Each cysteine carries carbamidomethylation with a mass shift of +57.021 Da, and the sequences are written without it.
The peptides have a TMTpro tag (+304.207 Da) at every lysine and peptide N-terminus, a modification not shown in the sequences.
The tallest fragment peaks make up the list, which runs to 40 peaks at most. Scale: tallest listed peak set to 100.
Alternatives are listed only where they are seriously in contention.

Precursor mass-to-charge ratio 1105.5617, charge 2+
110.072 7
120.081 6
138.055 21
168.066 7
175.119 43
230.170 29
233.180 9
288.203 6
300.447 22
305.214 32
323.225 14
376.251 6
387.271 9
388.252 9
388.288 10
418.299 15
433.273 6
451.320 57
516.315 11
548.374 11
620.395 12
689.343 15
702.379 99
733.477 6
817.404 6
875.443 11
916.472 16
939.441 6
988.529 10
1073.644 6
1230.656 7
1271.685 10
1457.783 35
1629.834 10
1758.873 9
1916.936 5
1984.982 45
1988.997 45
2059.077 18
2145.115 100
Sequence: M(+15.99)EGDSVLLEVDGEEVLR (prob. 99%)
Formula: C87[13C]7H157N21[15N]2O35S
Calculated monoisotopic mass: 2209.1109 Da
Matched intensity: 42%
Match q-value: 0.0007
Species: Homo sapiens
Peak labels: y6 702.379, y1 175.119, y13 1457.783, tag ion 305.214, y8 916.472, b4-CH4SO 689.343, b6-CH4SO 875.443, y4 516.315, y11 1271.685, y15 1629.834, b7-CH4SO 988.529, y3 387.271, y16 1758.873, b9-CH4SO 1230.656, y7 817.404, b6 939.441, y2 288.203

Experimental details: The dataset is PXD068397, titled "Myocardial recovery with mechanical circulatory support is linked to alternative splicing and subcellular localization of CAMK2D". Species of origin: Homo sapiens. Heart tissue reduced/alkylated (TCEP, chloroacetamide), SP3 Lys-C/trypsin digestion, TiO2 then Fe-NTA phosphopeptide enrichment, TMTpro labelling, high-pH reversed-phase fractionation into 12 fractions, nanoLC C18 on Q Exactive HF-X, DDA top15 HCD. The digesting enzyme was trypsin. Recorded on Q Exactive HF-X. The software merged each recognised isotope cluster into one peak at charge 1.